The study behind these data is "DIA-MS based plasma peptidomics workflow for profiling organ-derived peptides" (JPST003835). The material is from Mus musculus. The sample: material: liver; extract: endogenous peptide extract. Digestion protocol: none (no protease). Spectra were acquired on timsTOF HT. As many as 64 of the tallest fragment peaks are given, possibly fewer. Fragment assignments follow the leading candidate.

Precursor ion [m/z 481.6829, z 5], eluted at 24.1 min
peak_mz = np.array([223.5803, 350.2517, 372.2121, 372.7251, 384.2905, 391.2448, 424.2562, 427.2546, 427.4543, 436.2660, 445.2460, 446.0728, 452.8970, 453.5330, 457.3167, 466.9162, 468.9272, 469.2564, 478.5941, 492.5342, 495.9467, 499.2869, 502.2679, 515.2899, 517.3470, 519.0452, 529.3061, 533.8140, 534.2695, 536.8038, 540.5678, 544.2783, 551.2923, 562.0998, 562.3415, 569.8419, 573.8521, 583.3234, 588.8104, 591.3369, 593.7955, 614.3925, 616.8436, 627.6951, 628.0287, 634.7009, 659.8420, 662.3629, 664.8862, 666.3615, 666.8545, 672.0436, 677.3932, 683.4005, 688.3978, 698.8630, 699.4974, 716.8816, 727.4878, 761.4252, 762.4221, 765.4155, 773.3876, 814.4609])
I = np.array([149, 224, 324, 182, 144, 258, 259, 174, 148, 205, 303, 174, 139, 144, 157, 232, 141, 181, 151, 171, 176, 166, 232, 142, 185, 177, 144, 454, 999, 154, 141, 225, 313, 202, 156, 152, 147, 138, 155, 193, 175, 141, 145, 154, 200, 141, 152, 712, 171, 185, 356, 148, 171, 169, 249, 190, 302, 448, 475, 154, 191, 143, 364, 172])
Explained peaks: 372.21 is b(6)-H2O++ | 391.24 is a(3)+ | 445.25 is b(7)++ | 502.27 is b(8)++ | 517.35 is internal-LKKF | 534.27 is b(4)+ | 593.80 is b(10)-NH3++ | 662.36 is b(5)+ | 666.36 is b(11)++ | 716.88 is b(12)++ | 727.49 is internal-PLKKFL | 761.43 is b(6)+ | 765.42 is b(13)++
Interpretation: RVYDKVQNEAKTPLKKFLLN
P(correct): 90%
Not ruled out: n/a
Elemental formula: C110H182N30O30
Theoretical neutral mass: 2403.3638 Da
Error: +5.9 ppm
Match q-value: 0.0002
Species: Mus musculus
Residues the ladder does not order: R1-D4, E9-K11, L14-N20